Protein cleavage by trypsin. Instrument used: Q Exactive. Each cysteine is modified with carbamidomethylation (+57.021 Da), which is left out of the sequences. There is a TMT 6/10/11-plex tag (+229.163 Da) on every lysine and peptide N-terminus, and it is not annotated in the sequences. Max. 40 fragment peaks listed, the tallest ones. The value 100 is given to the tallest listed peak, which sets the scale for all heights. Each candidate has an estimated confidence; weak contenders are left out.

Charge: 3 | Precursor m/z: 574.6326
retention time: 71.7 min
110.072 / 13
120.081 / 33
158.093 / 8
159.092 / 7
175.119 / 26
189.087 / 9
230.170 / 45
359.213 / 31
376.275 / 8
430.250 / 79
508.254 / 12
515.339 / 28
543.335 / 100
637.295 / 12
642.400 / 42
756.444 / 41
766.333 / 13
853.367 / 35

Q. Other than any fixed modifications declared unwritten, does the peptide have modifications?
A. The answer is no.

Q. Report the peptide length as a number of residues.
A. 13 residues in total.

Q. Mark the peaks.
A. Imm-F at 120.08 | y1-NH3 at 158.09 | y1 at 175.12 | tag ion at 230.17 | b1 at 359.21 | b2 at 430.25 | y4 at 508.25 | a3 at 515.34 | b3 at 543.34 | y5 at 637.30 | b4 at 642.40 | b5 at 756.44 | y6 at 766.33 | y7 at 853.37

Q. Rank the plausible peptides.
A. EALVNLSEEFGER
How sure: 0.99

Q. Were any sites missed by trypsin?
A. It has none.

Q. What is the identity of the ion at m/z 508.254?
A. m/z 508.254, ion y4, the last 4 residues (FGER), charge 1+.